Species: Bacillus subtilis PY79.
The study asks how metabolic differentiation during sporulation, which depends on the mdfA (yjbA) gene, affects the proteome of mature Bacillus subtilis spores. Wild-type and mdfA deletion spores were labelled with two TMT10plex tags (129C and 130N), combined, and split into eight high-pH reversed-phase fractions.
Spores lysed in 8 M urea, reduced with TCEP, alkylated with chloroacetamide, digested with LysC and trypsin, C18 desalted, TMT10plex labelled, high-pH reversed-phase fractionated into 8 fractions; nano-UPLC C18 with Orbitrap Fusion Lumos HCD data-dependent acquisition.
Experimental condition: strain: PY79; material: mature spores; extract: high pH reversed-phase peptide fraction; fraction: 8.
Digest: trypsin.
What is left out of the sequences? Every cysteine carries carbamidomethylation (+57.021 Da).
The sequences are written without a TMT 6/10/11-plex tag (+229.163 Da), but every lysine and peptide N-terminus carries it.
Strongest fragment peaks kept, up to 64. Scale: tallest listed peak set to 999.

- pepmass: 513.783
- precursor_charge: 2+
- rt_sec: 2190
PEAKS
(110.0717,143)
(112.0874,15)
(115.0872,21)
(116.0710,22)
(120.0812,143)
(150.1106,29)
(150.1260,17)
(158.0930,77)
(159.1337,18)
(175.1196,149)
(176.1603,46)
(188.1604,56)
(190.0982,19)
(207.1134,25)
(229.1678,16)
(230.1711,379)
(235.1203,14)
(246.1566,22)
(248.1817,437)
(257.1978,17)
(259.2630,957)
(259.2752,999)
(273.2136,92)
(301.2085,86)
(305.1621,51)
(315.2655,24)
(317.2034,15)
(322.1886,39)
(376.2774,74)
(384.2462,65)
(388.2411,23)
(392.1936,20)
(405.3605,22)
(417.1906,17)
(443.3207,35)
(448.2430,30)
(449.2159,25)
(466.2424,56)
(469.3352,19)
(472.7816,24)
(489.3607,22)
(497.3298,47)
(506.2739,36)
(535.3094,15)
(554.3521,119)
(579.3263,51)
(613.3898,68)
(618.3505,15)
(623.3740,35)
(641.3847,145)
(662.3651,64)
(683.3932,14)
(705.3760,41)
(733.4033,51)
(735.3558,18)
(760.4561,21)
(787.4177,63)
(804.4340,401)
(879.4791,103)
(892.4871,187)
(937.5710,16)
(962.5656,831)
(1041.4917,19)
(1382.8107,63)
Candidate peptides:
- AM[Oxidation]LGSFR [probable]
Theoretical neutral mass: 1025.5531 Da | Cleavages seen: 6 of 6 | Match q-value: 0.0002 | Source protein: Stage V sporulation protein M (spoVM, P37817) | Position in protein: 18-24 | Neutral mass: 1025.551 Da | Order not fixed by the main ion series: none
Fragment matches: 112.0874: immonium R-17, 120.0812: immonium F, 158.0930: y1-17, 175.1196: y1, 230.1711: cleaved tag, 273.2136: a1, 301.2085: b1, 305.1621: y2-17, 322.1886: y2, 384.2462: b2-64, 392.1936: y3-17, 448.2430: b2, 449.2159: y4-17, 466.2424: y4, 497.3298: b3-64, 554.3521: b4-64, 579.3263: y5, 618.3505: b4, 641.3847: b5-64, 662.3651: y6-64, 705.3760: b5